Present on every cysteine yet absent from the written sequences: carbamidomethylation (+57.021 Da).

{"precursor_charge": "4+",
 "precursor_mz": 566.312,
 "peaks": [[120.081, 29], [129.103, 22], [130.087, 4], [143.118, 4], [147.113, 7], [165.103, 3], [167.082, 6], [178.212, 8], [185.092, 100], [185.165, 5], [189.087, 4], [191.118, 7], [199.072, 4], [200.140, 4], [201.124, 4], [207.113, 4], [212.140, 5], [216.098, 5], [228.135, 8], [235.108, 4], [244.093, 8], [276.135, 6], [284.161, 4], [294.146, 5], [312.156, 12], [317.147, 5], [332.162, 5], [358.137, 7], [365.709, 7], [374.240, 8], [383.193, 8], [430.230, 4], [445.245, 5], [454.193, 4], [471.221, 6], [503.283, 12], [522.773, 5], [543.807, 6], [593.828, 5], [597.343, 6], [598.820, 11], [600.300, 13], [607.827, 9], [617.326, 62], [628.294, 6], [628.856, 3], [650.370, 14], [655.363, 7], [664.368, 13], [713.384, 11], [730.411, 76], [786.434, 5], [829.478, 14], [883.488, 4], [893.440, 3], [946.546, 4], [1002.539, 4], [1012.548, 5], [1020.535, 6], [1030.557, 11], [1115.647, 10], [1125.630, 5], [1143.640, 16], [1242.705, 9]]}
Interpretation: no confident match
Precursor neutral mass: 2261.219 Da

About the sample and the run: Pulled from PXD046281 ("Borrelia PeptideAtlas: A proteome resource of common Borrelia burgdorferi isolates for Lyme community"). The sample material stems from Borreliella burgdorferi. Sample details: run type: fraction series; strain: B31-5A4; extract: total proteome, high pH reversed-phase fractionation; fraction: fraction 10.